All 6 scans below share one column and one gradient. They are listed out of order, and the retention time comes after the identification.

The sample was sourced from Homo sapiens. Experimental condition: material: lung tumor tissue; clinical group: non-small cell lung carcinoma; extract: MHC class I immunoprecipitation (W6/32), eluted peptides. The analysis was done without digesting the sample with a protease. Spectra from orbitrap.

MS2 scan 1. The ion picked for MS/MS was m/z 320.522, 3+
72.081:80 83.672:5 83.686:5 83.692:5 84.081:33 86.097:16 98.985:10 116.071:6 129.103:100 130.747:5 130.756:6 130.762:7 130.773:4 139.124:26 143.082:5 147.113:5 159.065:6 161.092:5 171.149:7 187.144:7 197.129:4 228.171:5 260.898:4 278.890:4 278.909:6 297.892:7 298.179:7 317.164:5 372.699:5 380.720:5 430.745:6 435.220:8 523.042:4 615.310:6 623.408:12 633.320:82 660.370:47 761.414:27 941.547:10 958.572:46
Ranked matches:
1) VVKPNTSSK 98%
Fragment annotation: 129.103 = y1-H2O+; 633.320 = y6+; 72.081 = immonium V; 84.081 = immonium K-NH3; 761.414 = y7+; 171.149 = a2+; 615.310 = y6-H2O+; 430.745 = y8++; 161.092 = y3++; 147.113 = y1+; 372.699 = y7-NH3++; 317.164 = y6++
RT (min): 15.1

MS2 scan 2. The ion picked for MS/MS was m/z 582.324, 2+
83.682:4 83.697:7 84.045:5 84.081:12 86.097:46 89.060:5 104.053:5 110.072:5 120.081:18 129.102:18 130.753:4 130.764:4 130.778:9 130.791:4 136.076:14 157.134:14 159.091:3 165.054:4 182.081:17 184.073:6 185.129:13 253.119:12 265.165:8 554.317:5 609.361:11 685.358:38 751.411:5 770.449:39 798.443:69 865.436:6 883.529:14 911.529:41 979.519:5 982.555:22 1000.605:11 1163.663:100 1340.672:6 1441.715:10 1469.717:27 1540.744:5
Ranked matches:
1) FLRHMILAY 99%
Fragment annotation: 798.443 = b6+; 86.097 = immonium L/I; 911.529 = b7+; 770.449 = a6+; 685.358 = b5+; 982.555 = b8+; 120.081 = immonium F; 182.081 = y1+; 136.076 = immonium Y; 883.529 = a7+; 157.134 = int. LA-CO; 185.129 = int. LA; 253.119 = y2+; 110.072 = immonium H; 554.317 = b4+; 104.053 = immonium M
RT (min): 67.2

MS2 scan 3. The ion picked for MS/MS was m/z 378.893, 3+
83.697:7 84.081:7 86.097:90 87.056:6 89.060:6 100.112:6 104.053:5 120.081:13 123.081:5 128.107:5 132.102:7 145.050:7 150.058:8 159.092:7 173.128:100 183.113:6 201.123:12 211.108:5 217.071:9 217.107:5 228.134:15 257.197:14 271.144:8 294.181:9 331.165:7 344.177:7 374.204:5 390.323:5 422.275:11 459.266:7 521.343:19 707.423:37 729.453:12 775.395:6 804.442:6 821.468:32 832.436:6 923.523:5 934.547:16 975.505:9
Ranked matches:
1) SILNWVKFK 99%
Fragment annotation: 173.128 = a2+; 86.097 = immonium L/I; 707.423 = y5+; 821.468 = y6+; 521.343 = y4+; 934.547 = y7+; 228.134 = int. LN; 120.081 = immonium F; 201.123 = b2+; 422.275 = y3+; 294.181 = y2+; 159.092 = immonium W; 84.081 = immonium K-NH3; 459.266 = y7-NH3++; 87.056 = immonium N; 183.113 = b2-H2O+; 804.442 = y6-NH3+
RT (min): 78.7

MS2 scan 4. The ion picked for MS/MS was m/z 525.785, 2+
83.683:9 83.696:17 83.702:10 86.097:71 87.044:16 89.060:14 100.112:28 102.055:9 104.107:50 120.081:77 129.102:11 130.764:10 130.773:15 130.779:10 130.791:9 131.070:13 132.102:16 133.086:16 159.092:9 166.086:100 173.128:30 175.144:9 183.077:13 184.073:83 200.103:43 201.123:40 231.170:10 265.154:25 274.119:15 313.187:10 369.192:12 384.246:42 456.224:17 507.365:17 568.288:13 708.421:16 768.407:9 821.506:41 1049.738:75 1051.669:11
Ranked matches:
1) AQISWVTVF 99%
Fragment annotation: 166.086 = y1+; 120.081 = immonium F; 86.097 = immonium L/I; 200.103 = b2+; 265.154 = y2+; 183.077 = b2-NH3+; 568.288 = b5-H2O+; 313.187 = b3+; 768.407 = b7-H2O+; 159.092 = immonium W
RT (min): 94.2

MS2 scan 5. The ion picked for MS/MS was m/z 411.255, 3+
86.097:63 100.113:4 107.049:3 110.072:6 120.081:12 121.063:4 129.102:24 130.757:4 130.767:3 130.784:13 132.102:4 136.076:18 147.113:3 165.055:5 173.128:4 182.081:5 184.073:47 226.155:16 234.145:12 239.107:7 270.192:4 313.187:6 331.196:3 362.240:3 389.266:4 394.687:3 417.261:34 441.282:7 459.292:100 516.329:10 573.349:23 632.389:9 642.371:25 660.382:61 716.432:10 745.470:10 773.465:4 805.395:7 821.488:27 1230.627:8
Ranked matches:
1) RLFVGSIPKSK 99%
Fragment annotation: 459.292 = y4+; 86.097 = immonium L/I; 660.382 = b6+; 417.261 = b3+; 642.371 = b6-H2O+; 129.102 = y1-H2O+; 573.349 = b5+; 226.155 = int. PK; 120.081 = immonium F; 234.145 = y2+; 716.432 = y7+; 745.470 = a7+; 516.329 = b4+; 632.389 = a6+; 441.282 = y4-H2O+; 313.187 = int. PKS; 270.192 = b2+; 773.465 = b7+; 389.266 = a3+; 362.240 = y3+; 147.113 = y1+
RT (min): 44.8

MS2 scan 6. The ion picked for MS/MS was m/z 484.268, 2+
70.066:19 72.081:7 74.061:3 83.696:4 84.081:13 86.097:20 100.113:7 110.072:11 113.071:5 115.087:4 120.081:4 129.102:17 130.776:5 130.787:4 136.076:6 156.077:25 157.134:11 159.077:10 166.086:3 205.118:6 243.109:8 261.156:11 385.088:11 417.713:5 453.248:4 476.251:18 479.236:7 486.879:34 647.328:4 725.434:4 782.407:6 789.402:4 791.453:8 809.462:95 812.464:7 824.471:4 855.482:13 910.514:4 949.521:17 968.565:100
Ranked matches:
1) GTPSRILSH 98%
Fragment annotation: 809.462 = y7+; 156.077 = y1+; 86.097 = immonium L/I; 70.066 = immonium P; 110.072 = immonium H; 159.077 = b2+; 791.453 = y7-H2O+; 243.109 = y2+; 812.464 = b8+; 725.434 = b7+; 910.514 = y8+; 74.061 = immonium T
RT (min): 30.9